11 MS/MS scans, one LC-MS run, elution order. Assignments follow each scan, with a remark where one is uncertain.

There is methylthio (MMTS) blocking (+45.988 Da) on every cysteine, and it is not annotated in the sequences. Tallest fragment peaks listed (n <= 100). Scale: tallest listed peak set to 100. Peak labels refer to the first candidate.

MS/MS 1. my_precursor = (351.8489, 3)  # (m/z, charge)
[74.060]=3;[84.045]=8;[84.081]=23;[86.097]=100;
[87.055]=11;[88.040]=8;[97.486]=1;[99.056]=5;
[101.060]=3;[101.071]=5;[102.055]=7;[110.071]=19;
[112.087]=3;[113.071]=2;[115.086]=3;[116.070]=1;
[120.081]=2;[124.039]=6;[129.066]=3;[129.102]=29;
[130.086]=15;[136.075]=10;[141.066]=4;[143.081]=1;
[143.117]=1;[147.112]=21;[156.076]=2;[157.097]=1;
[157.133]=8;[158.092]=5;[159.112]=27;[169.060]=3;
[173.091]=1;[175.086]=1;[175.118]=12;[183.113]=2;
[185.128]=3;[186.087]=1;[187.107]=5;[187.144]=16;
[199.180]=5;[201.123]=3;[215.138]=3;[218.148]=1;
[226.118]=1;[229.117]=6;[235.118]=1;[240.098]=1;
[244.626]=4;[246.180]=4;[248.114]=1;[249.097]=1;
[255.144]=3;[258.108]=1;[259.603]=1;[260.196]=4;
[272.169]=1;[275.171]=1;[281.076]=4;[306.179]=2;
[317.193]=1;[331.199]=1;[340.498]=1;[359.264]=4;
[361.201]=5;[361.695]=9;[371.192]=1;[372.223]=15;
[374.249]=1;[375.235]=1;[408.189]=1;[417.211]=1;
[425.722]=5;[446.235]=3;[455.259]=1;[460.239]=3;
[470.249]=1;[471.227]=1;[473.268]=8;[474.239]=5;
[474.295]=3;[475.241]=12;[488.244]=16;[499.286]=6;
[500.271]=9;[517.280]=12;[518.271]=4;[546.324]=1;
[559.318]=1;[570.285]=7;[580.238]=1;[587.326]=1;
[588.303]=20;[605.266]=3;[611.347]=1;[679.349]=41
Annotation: y1 2+ = 74.060; imm(E-H2O) = 84.045; imm(K-NH3) = 84.081; imm(L/I) = 86.097; a1 = 87.055; imm(Q) = 101.071; imm(E) = 102.055; imm(H) = 110.071; y1-H2O = 129.102; y1-NH3 = 130.086; y1 = 147.112; a2 = 158.092; b2-NH3 = 169.060; b2 = 186.087; y2 = 246.180; y5 2+ = 306.179; y3 = 359.264; y6-NH3 2+ = 361.695; y7-H2O 2+ = 425.722; y8 2+ = 470.249; y4 = 474.295; b5 = 580.238; y5 = 611.347
Putative peptide: NAEQHN[+0.9840]LVK 85%
Explained intensity: 44% | Backbone bonds with an ion: 7 of 8 | Protein match: Small ribosomal subunit protein uS10 (RPS20, P38701) | Neutral mass: 1052.525 Da

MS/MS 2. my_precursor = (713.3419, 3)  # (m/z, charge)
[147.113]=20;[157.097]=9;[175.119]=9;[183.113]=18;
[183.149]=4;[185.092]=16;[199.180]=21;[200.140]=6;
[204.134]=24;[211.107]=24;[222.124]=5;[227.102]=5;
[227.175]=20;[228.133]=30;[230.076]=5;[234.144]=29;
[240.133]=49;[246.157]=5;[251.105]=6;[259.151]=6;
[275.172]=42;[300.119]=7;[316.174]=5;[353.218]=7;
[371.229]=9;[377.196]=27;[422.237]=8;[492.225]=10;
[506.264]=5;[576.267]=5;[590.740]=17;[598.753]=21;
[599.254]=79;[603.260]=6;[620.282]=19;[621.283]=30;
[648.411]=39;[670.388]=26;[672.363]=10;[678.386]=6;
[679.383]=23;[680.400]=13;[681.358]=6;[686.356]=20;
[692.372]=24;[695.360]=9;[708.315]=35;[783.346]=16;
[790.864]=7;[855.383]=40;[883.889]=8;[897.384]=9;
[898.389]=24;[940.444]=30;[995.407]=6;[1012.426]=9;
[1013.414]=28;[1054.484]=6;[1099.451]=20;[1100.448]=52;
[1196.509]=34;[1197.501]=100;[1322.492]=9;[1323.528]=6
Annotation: y1 = 147.113; y2 = 234.144; b2-H2O = 240.133; b3-H2O = 353.218; b3 = 371.229; b10-H2O 2+ = 576.267; y6 = 621.283; y7 = 708.315; y14 2+ = 790.864; y8 = 855.383; y16 2+ = 883.889; y17 2+ = 940.444; b9-H2O = 1054.484
Putative peptide: EKIADDRDEPIFSGNSESK with an M+1 precursor 90%
Explained intensity: 23% | Backbone bonds with an ion: 8 of 18 | Protein match: ATP-dependent clpX-like chaperone, mitochondrial (MCX1, P38323) | Neutral mass: 2137.004 Da (M+1 peak)

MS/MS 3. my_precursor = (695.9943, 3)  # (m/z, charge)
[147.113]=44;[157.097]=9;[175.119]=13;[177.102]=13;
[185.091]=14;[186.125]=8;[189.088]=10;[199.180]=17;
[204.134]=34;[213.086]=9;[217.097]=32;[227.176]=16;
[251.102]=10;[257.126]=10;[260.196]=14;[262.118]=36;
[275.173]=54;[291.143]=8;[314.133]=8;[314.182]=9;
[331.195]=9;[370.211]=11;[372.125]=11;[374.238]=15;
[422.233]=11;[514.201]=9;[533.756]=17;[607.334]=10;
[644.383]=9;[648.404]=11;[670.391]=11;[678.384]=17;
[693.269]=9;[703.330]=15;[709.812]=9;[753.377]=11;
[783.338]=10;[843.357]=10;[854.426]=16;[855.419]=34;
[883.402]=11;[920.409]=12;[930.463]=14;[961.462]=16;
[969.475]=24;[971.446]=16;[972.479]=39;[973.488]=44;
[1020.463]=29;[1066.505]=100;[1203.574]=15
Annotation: y1 = 147.113; y2 = 260.196; b2 = 262.118; int. PDT = 314.133; int. QQL = 370.211; y3 = 374.238; b4 = 514.201; y9 2+ = 533.756; int. PDTSYE = 693.269; y6 = 753.377; b13-H2O 2+ = 783.338; y7 = 854.426; y14 2+ = 855.419; b7 = 883.402; b8 = 1020.463; y9 = 1066.505; y10 = 1203.574
Putative peptide: FNN[+0.9840]HQQLHPDTSYENIK 90% or FN[+0.9840]NHQQLHPDTSYENIK 10%
The doubt is over which residue is modified.
Explained intensity: 41% | Backbone bonds with an ion: 10 of 16 | Protein match: Arrestin-related trafficking adapter 3 (ALY2, P47029) | Neutral mass: 2084.961 Da

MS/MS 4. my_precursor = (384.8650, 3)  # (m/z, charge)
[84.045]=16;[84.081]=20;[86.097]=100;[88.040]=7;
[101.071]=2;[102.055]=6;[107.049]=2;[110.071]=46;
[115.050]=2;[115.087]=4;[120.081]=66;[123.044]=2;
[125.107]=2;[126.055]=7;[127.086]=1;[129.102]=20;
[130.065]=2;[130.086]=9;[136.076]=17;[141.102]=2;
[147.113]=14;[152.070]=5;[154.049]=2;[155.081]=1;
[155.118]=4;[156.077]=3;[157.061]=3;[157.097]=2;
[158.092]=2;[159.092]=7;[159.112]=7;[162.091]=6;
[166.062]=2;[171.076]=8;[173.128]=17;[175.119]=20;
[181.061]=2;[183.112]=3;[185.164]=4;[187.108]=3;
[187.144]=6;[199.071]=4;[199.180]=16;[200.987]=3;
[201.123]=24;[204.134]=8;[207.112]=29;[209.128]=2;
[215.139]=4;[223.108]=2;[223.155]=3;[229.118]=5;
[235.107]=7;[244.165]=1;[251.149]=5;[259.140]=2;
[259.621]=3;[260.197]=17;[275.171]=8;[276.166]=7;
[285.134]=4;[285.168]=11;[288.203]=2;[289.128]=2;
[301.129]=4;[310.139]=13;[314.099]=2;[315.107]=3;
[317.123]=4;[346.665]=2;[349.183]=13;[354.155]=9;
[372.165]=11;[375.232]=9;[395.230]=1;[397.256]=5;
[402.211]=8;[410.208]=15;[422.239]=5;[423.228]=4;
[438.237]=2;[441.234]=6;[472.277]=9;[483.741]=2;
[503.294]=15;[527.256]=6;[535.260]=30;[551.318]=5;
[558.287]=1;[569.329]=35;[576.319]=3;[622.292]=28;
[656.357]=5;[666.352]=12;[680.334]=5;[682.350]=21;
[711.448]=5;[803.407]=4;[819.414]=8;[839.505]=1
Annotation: imm(Q-NH3) = 84.045; imm(Q) = 101.071; imm(H) = 110.071; imm(F) = 120.081; imm(Y) = 136.076; y1-NH3 = 158.092; a2 = 159.112; y1 = 175.119; b2 = 187.108; y2-NH3 = 259.140; y2 = 276.166; y3 = 375.232; y6 2+ = 410.208; y7 2+ = 483.741; y4 = 503.294; y8 2+ = 527.256; y5 = 666.352; y6 = 819.414
Putative peptide: VSFH[+15.9949]YQVTR 70%
Neutral mass: 1151.573 Da

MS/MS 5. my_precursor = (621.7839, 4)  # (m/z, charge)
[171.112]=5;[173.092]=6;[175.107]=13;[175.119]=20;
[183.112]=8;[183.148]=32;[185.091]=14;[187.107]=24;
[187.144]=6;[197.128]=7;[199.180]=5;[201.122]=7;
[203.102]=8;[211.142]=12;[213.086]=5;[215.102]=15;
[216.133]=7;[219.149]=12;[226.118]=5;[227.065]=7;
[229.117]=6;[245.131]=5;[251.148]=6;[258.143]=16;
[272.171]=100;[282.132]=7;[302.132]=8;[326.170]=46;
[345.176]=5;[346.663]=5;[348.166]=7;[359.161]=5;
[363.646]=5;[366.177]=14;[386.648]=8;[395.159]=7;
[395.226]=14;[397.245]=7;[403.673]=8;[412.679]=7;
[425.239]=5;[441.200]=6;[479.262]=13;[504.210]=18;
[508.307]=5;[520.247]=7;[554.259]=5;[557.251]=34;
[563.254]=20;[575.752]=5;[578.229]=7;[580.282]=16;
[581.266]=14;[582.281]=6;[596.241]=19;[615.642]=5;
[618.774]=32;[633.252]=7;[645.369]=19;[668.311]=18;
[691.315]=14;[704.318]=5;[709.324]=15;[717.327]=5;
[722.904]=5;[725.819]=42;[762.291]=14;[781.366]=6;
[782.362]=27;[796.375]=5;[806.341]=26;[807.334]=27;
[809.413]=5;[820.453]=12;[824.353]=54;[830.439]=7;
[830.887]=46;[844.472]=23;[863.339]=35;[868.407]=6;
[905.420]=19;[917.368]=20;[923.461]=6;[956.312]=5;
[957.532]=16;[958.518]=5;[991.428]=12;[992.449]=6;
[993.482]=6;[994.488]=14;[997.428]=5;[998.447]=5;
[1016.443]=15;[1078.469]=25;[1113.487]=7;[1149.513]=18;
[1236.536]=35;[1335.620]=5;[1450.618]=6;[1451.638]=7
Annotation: y1 = 175.119; b12 2+ = 618.774; b10 = 1078.469; b11 = 1149.513; b12 = 1236.536
Putative peptide: YGVEGDEKEAASYFYTMFAFR with an M+3 precursor 25%
Neutral mass: 2483.106 Da (M+3 peak)

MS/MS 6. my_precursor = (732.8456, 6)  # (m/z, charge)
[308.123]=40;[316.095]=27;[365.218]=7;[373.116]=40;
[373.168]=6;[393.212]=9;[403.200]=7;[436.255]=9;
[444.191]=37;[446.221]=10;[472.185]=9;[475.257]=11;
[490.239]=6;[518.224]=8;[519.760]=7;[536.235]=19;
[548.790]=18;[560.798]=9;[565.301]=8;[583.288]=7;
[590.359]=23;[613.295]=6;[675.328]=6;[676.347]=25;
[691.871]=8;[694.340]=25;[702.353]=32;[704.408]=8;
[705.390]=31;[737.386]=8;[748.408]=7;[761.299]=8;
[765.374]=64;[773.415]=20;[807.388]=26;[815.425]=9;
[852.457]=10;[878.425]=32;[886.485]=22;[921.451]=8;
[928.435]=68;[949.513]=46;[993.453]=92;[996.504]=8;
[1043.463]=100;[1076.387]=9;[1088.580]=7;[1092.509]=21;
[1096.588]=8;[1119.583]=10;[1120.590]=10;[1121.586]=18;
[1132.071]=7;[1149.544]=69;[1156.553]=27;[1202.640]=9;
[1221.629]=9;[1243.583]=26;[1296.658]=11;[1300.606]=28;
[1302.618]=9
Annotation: y8 2+ = 475.257; b5 = 518.224; y9 2+ = 548.790; y5 = 590.359; y6 = 705.390; b7 = 761.299; y7 = 852.457; y8 = 949.513; y9 = 1096.588; y20 2+ = 1132.071; y11 = 1296.658
Putative peptide: STNQSNENDQSSLSQHNEKPGSAQFEHIAEFPFDSTVKR with an M+1 precursor 50%
Neutral mass: 4391.030 Da (M+1 peak)

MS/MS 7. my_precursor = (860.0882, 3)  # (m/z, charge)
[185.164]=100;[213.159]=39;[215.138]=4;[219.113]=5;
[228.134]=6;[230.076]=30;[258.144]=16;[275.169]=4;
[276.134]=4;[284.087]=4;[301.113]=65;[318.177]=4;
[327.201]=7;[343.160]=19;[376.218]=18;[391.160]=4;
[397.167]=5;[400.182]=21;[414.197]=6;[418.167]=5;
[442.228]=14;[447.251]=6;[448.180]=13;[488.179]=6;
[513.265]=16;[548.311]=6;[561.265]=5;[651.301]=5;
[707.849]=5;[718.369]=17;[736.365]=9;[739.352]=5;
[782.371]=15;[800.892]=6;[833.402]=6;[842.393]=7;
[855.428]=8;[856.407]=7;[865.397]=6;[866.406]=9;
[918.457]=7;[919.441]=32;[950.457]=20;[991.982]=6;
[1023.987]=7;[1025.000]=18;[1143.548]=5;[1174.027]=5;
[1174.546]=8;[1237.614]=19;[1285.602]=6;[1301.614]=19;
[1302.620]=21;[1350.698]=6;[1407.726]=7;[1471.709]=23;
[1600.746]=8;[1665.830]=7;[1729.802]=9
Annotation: a2 = 185.164; b2 = 213.159; int. LDN = 343.160; b4 = 442.228; y7-NH3 = 718.369; b15 2+ = 865.397; b17 2+ = 950.457; y18 2+ = 1025.000; y21-NH3 2+ = 1174.546; b14 = 1600.746; b15 = 1729.802
Putative peptide: VLDNSIYCKNSAFVEIGCLIVGK with an M+1 precursor 30%
Neutral mass: 2577.243 Da (M+1 peak)

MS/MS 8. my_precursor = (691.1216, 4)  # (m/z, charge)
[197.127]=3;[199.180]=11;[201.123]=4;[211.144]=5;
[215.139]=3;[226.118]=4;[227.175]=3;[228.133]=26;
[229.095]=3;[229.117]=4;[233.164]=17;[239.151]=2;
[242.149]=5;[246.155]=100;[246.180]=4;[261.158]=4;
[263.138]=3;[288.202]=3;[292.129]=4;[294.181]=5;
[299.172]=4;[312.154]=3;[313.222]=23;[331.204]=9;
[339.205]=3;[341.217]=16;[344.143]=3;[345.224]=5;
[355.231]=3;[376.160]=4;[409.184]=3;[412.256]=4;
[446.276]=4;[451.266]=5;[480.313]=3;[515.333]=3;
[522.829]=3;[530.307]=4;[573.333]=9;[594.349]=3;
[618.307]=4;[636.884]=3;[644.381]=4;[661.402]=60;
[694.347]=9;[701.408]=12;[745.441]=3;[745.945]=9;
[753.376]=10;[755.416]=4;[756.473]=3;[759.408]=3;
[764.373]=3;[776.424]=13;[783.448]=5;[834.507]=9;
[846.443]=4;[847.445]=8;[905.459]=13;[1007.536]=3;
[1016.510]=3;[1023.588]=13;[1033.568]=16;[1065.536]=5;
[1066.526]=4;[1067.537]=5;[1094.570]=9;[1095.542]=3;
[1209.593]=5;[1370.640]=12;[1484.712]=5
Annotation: b2-H2O = 239.151; y2 = 288.202; y5 2+ = 331.204; y3 = 451.266; b9 2+ = 522.829; b11 2+ = 636.884; y5-NH3 = 644.381; y5 = 661.402; b12 2+ = 701.408; y6-NH3 = 759.408; y6 = 776.424; b7 = 834.507; y7 = 905.459; y8-NH3 = 1016.510
Putative peptide: KQTILLHPIIDEYYQEDPLYLR with an M+1 precursor 90%
Explained intensity: 24% | Backbone bonds with an ion: 9 of 21 | Protein match: Probable glutamine amidotransferase DUG3 (DUG3, P53871) | Neutral mass: 2760.457 Da (M+1 peak)

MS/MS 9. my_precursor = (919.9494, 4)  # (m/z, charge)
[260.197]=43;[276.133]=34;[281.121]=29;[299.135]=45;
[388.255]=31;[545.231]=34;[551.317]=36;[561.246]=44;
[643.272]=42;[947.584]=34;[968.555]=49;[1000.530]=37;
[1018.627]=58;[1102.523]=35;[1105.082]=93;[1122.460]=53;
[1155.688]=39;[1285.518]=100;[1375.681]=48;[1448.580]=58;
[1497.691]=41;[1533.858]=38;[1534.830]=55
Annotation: y2 = 260.197; b2 = 276.133; int. PNS-H2O = 281.121; int. PNS = 299.135; y3 = 388.255; y4 = 551.317; b10-H2O 2+ = 561.246; b11-NH3 2+ = 643.272; y8 = 947.584; y9 = 1018.627; y19 2+ = 1105.082; b10-NH3 = 1122.460; y10 = 1155.688; b11-NH3 = 1285.518; b12-NH3 = 1448.580; y13 = 1533.858
Putative peptide: QFPNQHGNSEYYPNSTYISQYHALGLLYQLK with an M+3 precursor 50% or QFPN[+0.9840]QHGNSEYYPNSTYISQYHALGLLYQLK with an M+2 precursor 20% or QFPNQHGN[+0.9840]SEYYPNSTYISQYHALGLLYQLK with an M+2 precursor 15%
The extra dalton could be deamidation or an isotope peak.
Protein match: Coatomer subunit gamma (SEC21, P32074) | Neutral mass: 3675.768 Da (M+3 peak)

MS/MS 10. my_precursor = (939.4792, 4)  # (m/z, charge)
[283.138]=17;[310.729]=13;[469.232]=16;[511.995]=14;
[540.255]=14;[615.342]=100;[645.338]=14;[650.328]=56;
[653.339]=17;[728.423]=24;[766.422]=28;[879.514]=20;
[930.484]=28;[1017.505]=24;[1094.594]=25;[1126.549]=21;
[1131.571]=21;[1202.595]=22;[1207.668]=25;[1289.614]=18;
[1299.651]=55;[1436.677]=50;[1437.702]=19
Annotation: int. PAN = 283.138; b5 = 540.255; y5 = 615.342; y12 2+ = 650.328; b6 = 653.339; y6 = 728.423; b7 = 766.422; b8 = 879.514; y8 = 930.484; y9 = 1017.505; b10 = 1094.594; y10 = 1131.571; y11 = 1202.595; b11 = 1207.668; y12 = 1299.651
Putative peptide: TGIMHLLLSQLMAASEKDWLSEPANSSDLPENKK with an M+1 precursor 90%
Explained intensity: 74% | Backbone bonds with an ion: 13 of 33 | Protein match: E3 ubiquitin-protein ligase TOM1 (TOM1, Q03280) | Neutral mass: 3753.888 Da (M+1 peak)

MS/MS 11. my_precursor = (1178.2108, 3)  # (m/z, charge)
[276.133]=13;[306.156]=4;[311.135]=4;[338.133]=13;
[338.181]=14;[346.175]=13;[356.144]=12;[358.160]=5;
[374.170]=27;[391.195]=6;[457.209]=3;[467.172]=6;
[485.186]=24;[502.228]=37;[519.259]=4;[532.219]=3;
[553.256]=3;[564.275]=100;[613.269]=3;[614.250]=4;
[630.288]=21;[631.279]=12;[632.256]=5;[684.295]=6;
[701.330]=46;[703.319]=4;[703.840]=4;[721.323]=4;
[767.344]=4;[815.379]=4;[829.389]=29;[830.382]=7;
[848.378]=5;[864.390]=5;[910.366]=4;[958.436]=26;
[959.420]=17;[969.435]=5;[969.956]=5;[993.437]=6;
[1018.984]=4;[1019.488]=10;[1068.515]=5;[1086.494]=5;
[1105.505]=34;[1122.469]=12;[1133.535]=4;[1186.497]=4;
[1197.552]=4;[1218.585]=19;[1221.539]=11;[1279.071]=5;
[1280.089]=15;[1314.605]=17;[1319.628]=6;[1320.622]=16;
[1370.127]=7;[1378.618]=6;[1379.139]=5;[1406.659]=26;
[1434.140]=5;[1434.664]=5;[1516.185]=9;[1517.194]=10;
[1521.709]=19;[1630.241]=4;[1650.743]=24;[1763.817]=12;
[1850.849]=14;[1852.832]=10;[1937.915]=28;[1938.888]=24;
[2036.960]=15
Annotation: b11 2+ = 630.288; b12 2+ = 703.840; b20 2+ = 1133.535; y23-NH3 2+ = 1370.127; y23 2+ = 1378.618; b12 = 1406.659; y24-NH3 2+ = 1434.140; y25 2+ = 1516.185
Putative peptide: TGRPSFQNNAWFLNGQLNACYNCVDRHALK with an M+3 precursor 60%
Neutral mass: 3531.611 Da (M+3 peak)

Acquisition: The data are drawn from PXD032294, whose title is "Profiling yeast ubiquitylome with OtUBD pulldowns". The sample was prepared from Saccharomyces cerevisiae. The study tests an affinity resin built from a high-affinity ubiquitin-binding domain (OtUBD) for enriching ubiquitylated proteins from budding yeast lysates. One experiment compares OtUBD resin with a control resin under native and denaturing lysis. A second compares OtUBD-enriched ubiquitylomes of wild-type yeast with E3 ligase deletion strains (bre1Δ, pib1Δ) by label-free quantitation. The sample: material: whole cell lysate, affinity pulldown eluate; medium: YPD; time: mid-exponential phase. Peptides were produced with trypsin as the protease. MS/MS acquired on Q Exactive.